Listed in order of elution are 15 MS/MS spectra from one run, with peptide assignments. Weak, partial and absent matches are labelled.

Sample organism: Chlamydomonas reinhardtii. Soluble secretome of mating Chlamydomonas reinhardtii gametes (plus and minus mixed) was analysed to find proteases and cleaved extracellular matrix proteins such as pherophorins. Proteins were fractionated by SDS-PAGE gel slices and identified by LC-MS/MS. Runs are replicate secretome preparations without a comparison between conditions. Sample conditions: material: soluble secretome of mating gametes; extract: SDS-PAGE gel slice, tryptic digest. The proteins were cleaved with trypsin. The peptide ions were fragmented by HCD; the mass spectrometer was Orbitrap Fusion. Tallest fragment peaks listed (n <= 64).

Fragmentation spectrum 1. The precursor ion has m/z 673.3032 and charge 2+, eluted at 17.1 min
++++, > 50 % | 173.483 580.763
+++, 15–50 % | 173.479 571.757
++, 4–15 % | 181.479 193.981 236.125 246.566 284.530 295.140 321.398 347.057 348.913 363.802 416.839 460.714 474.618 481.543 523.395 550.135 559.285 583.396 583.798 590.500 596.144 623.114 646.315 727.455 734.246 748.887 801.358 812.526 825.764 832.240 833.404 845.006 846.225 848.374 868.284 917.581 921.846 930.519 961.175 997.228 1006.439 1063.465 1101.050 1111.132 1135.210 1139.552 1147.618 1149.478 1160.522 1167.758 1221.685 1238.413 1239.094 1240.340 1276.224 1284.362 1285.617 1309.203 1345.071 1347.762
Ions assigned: y5 559.285, y6 +S 646.315, y8 +SD 848.374, y10 +SA 1006.439, y11 +G 1063.465, y12 +P 1160.522, y12(2+) 580.763, y12-18(2+) 571.757
Likeliest peptide: NAPGSASDSPDTAR, probability 90%
Mods: none; Monoisotopic mass: 1344.5906 Da; Share of listed intensity explained: 25%

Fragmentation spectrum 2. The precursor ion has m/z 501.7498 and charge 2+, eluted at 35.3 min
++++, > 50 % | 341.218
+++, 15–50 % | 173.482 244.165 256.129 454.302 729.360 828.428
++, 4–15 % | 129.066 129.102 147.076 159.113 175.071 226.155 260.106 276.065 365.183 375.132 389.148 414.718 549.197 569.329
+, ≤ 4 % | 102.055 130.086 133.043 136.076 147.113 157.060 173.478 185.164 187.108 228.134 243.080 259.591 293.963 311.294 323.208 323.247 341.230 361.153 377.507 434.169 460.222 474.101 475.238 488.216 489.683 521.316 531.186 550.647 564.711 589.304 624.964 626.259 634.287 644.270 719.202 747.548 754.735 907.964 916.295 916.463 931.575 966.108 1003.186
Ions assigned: y1 +K 147.113, y2 +P 244.165, y3 +P 341.218, y4 +I 454.302, y5 +D 569.329, y6 +C(+57.02) 729.360, y6(2+) 365.183, y7 +V 828.428, y7(2+) 414.718, b2 +SS 175.071, b4 +VC(+57.02) 434.169, b5 +D 549.197, y1-18 129.102, y1-17 130.086, y2-18 226.155, y3-18 323.208, b2-18 157.060, b3-18 256.129, b5-18 531.186, b6-18 644.270, a2 147.076, SV-28 internal 159.113, SV internal 187.108, VC(+57.02) internal 260.106, C(+57.02)D internal 276.065, VC(+57.02)D internal 375.132, C(+57.02)DI internal 389.148, VC(+57.02)DI internal 488.216, imm C(cam) 133.043
Likeliest peptide: SSVC(+57.02)DIPPK, probability 99%
Mods: carbamidomethylation on C4; Monoisotopic mass: 1001.4852 Da; Share of listed intensity explained: 78%

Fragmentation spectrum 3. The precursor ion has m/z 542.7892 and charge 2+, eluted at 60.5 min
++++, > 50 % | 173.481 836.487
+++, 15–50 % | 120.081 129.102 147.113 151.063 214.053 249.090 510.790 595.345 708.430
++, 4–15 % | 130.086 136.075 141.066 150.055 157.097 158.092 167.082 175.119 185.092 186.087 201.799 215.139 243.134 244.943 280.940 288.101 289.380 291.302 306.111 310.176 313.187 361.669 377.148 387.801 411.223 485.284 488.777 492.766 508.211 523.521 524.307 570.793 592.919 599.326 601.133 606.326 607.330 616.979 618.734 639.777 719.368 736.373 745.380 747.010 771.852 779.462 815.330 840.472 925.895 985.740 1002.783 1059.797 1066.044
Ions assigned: y1 +K 147.113, y2 +Y 310.176, y3 +T 411.223, y4 +L 524.307, y5 +A 595.345, y6 +L 708.430, y7 +A 779.462, y8 +G 836.487, b2 +TM(+15.99) 249.090, b3 +G 306.111, b4 +A 377.148, y1-18 129.102, y1-17 130.086, b2-64 185.092, b3-18 288.101, precursor-64(2+) 510.790, GALA internal 313.187, imm Y 136.075
Likeliest peptide: TM(+15.99)GALALTYK, probability 99%
Mods: oxidation on M2; Monoisotopic mass: 1083.5634 Da; Share of listed intensity explained: 42%

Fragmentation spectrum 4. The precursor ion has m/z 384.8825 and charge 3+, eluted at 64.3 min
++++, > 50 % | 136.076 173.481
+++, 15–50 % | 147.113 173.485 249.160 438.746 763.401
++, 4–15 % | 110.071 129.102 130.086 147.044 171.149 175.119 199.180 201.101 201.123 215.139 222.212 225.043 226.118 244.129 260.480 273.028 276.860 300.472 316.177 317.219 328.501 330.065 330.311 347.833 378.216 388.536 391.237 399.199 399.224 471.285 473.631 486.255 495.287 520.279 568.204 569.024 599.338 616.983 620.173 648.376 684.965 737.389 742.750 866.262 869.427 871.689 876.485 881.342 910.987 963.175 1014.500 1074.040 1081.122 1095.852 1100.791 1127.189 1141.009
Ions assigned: y1 +K 147.113, y3 +LM 391.237, y4 +E 520.279, y5 +K 648.376, y6 +D 763.401, y7 +I 876.485, y7(2+) 438.746, y8(2+) +I 495.287, y1-18 129.102, y1-17 130.086, y5-17(2+) 316.177, a2 249.160, IDKE internal 486.255, imm Y 136.076
Likeliest peptide: YIIDKELMK, probability 99%
Mods: none; Monoisotopic mass: 1151.6260 Da; Share of listed intensity explained: 38%

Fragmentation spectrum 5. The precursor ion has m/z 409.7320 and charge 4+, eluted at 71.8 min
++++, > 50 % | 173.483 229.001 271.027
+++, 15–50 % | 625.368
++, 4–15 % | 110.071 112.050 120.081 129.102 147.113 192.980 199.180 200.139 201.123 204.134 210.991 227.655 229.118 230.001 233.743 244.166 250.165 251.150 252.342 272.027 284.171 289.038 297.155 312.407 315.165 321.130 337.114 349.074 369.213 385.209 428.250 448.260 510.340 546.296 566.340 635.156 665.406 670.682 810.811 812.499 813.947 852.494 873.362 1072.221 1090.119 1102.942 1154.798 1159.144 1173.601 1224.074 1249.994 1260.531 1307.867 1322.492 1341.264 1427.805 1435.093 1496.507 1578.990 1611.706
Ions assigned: y1 +K 147.113, y2 +H 284.171, y4 +IL 510.340, y5 +D 625.368, y7 +NI 852.494, b2 +AK 200.139, b3 +D 315.165, b4 +L 428.250, y1-18 129.102, y9-18(2+) 546.296, b3-18 297.155, imm H 110.071
Likeliest peptide: AKDLVEQNIDILHK, probability 90%
Mods: none; Monoisotopic mass: 1634.8992 Da; Share of listed intensity explained: 16%

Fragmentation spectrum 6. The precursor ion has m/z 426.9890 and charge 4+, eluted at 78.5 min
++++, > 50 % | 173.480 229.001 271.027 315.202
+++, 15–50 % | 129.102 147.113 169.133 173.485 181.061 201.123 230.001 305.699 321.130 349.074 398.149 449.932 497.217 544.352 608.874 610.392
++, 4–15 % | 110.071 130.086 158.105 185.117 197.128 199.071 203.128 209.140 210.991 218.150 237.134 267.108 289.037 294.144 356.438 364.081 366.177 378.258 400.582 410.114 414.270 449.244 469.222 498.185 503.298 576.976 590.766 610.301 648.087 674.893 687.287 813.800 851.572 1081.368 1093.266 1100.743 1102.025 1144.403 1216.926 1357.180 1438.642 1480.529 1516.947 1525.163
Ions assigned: y1 +K 147.113, y2 +A 218.150, y3 +P 315.202, y3(2+) 158.105, y4 +V 414.270, y6 +PV 610.392, y6(2+) 305.699, y8 +IK 851.572, y10(2+) +HV 544.352, y11(2+) +E 608.874, y12(3+) +M 449.932, y1-18 129.102, y1-17 130.086, y2-17 201.123, EHV internal 366.177, MEH internal 398.149, MEHV internal 497.217, imm H 110.071
Likeliest peptide: EDLMEHVIKPVVPAK, probability 99%
Mods: none; Monoisotopic mass: 1703.9280 Da; Share of listed intensity explained: 33%

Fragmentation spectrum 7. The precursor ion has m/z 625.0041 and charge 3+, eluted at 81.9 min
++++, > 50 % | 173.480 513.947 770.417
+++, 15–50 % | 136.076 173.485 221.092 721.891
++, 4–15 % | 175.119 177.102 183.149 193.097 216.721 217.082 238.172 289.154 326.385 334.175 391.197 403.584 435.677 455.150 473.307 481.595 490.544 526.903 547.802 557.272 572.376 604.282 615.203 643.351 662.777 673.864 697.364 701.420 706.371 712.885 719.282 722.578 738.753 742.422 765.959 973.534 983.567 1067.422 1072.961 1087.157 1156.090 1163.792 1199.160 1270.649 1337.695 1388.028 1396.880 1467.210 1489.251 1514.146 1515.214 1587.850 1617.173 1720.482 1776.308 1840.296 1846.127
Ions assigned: y5 643.351, y6 +V 742.422, y9 +AAV 983.567, y13(2+) 721.891, y14(2+) +P 770.417, y14(3+) 513.947, b2 +YG 221.092, b3 +L 334.175, y10-17(2+) 547.802, y13-18(2+) 712.885, a2 193.097, PPSFQ internal 557.272, imm Y 136.076
Likeliest peptide: YGLPPSFQAAVVRPQDK, probability 90%
Mods: none; Monoisotopic mass: 1871.9894 Da; Share of listed intensity explained: 44%
Probably co-isolated: STNM(+15.99)TWYSGQEVVNLK (3+, m/z 624.96): y4 473.307, y5 572.376, y6 701.420, y9 973.534

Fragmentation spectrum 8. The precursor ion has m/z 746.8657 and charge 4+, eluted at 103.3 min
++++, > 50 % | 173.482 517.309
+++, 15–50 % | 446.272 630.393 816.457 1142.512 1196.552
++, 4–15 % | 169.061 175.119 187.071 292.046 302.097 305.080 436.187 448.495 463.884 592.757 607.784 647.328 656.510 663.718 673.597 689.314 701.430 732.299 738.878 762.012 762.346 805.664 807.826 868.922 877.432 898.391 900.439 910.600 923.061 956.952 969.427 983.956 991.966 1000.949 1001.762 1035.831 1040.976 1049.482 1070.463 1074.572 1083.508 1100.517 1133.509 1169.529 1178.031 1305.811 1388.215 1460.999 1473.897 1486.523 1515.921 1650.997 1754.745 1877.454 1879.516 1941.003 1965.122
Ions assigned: y1 +R 175.119, y4 +ATV 446.272, y5 +A 517.309, y6 +L 630.393, y7 +A 701.430, y8 +D 816.457, y26(3+) 900.439, b2 +EG 187.071, b11 1100.517, b12(2+) +N 607.784, b19(2+) 991.966, b20(2+) +D 1049.482, b22(2+) +AD 1142.512, b22(3+) 762.012, b23(2+) +A 1178.031, y17-17(2+) 877.432, b2-18 169.061, b9-18 898.391, b10-18 969.427, b12-18 1196.552, b20-17(2+) 1040.976, b22-18(2+) 1133.509, DAD internal 302.097, b22(3+) iso1 762.346
Likeliest peptide: EGVTGFHMGALNPDKLDEADADALAATVR, probability 90%
Mods: none; Monoisotopic mass: 2983.4345 Da; Share of listed intensity explained: 52%

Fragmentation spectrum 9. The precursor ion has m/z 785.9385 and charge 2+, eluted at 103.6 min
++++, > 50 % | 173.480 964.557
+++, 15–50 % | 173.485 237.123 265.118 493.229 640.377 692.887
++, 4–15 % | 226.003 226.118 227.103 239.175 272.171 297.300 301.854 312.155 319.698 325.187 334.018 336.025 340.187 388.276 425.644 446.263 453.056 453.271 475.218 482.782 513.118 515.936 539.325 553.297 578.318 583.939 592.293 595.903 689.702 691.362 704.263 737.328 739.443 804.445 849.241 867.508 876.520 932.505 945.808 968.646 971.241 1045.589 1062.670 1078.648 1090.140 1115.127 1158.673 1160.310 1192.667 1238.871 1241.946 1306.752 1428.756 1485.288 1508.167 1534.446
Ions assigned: y5 592.293, y6 +V 691.362, y7 +L 804.445, y8 +Q 932.505, y9 +L 1045.589, y10 +L 1158.673, y12(2+) +PE 692.887
Likeliest peptide: VSPELLQLVTQTDK, probability 90%
Mods: none; Monoisotopic mass: 1569.8614 Da; Share of listed intensity explained: 13%
Probably co-isolated: TYIDLPQVPALSPR (2+, m/z 785.44): b2 265.118, y2 272.171, b4 493.229, y6 640.377, y7 739.443, y8 867.508, y9 964.557, y11 1192.667

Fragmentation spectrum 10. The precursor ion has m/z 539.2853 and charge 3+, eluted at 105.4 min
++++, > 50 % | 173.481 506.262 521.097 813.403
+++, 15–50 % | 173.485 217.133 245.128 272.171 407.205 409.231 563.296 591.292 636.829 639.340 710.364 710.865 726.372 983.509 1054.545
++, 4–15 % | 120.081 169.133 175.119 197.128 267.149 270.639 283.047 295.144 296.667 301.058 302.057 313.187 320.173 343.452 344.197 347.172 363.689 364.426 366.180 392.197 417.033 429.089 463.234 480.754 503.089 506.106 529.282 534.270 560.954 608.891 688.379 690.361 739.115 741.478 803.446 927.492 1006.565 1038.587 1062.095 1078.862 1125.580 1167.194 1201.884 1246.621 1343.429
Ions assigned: y1 +R 175.119, y2 +P 272.171, y3 +H 409.231, y4(2+) +M 270.639, y5 +V 639.340, y5(2+) 320.173, y6 +S 726.372, y6(2+) 363.689, y7 +S 813.403, y7(2+) 407.205, y9 +GI 983.509, y10 +A 1054.545, y11 +A 1125.580, y11(2+) 563.296, y12(2+) +F 636.829, y13(2+) +F 710.364, y14(3+) +P 506.262, b2 +VP 197.128, b3 +F 344.197, b7 690.361, b8 +I 803.446, a2 169.133, PF-28 internal 217.133, PF internal 245.128, FF-28 internal 267.149, FF internal 295.144, AAGI internal 313.187, FAAG internal 347.172, FFA internal 366.180, PFF internal 392.197, PFFA internal 463.234, PFFAA internal 534.270, PFFAAG internal 591.292, imm F 120.081, y13(2+) iso1 710.865
Likeliest peptide: VPFFAAGISSVMHPR, probability 99%
Mods: none; Monoisotopic mass: 1614.8341 Da; Share of listed intensity explained: 65%

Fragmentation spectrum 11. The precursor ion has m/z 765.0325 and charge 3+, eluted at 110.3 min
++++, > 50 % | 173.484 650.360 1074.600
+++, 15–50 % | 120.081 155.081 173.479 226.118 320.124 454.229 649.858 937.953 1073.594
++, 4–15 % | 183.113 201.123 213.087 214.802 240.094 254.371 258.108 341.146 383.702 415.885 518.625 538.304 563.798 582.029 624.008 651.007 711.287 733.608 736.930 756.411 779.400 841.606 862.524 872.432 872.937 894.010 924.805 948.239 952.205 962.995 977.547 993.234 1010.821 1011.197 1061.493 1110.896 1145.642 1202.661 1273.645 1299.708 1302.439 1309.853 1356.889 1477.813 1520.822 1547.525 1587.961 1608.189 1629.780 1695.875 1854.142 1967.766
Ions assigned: y9 1061.493, y11 +LV 1273.645, y15(2+) 779.400, y17(2+) +GE 872.432, y18(2+) +M 937.953, b3 +DGF 320.124, imm F 120.081, y17(2+) iso1 872.937
Likeliest peptide: DGFVMGEGAGVLVM(+15.99)ESLEHATK, probability 90%
Mods: oxidation on M14; Monoisotopic mass: 2292.0766 Da; Share of listed intensity explained: 14%

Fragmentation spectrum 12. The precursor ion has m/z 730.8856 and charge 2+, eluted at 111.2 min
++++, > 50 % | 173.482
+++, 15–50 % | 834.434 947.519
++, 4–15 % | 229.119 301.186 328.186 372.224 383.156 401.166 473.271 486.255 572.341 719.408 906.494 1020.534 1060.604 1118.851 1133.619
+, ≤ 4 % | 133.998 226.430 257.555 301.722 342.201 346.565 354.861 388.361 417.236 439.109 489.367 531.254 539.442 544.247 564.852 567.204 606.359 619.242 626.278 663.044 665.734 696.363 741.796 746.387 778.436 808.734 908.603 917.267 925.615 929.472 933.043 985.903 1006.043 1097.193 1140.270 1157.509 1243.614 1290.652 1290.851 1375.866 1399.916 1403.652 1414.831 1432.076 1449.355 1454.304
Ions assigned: y3 +GPK 301.186, y4 +A 372.224, y5 +T 473.271, y6 +V 572.341, y7 +F 719.408, y8 +D 834.434, y9 +L 947.519, y10 +L 1060.604, y12 +DD 1290.652, b4 401.166, b4-18 383.156, DLL internal 342.201
Likeliest peptide: IGDDLLDFVTAGPK, probability 99%
Mods: none; Monoisotopic mass: 1459.7559 Da; Share of listed intensity explained: 23%

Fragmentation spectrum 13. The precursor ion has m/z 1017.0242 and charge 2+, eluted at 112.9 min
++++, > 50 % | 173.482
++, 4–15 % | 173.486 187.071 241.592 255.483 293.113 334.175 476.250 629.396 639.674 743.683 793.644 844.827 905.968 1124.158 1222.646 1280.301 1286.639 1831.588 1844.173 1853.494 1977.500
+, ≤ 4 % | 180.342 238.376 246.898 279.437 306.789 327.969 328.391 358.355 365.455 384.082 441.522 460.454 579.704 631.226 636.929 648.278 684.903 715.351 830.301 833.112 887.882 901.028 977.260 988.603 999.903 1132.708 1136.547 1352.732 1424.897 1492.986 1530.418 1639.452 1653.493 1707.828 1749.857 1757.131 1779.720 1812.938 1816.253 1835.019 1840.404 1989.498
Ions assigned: y11 1286.639, y17 1812.938, b3 +GYL 334.175, b5 +AA 476.250, y11-64 1222.646
Likeliest peptide: GYLAALSASSYSLISM(+15.99)VQR, probability 60%; or another sequence or form, probability 40%

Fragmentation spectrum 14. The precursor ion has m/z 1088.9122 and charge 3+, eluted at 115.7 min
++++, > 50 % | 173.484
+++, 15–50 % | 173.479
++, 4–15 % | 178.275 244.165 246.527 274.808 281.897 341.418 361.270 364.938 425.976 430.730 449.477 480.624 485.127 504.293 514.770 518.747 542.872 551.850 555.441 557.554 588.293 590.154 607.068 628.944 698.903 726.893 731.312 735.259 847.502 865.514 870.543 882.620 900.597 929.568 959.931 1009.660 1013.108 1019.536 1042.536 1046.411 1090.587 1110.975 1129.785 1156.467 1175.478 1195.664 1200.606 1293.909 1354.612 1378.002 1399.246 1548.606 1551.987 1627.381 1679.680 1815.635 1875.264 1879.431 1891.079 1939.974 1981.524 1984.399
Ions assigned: y2 +PK 244.165, y11 1195.664, y22(2+) 1200.606, b9 865.514, y19-17(2+) 1042.536, b9-18 847.502
Likeliest peptide: LANATPVVVPTTPEQGFLM(+15.99)SPQQLEAALTPK, probability 60%; or another sequence or form, probability 40%

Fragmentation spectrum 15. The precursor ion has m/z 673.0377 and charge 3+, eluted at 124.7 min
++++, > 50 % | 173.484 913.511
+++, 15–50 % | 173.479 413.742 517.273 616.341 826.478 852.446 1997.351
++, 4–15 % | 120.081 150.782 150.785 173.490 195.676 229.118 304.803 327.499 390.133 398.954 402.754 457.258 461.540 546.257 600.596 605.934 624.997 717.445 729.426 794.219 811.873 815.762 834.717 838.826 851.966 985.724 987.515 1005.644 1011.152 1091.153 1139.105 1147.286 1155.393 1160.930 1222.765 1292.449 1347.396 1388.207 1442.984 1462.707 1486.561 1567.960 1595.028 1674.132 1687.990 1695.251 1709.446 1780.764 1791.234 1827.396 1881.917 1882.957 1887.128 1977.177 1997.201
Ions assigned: y4 517.273, y5 +V 616.341, y6 +I 729.426, y7 +P 826.478, y7(2+) 413.742, y8 +S 913.511, y8(2+) 457.258, b2 +ID 229.118, b5-18 546.257, b9-18 987.515, imm F 120.081
Likeliest peptide: IDFTSILNTVSPIVENVR, probability 90%
Mods: none; Monoisotopic mass: 2016.0892 Da; Share of listed intensity explained: 30%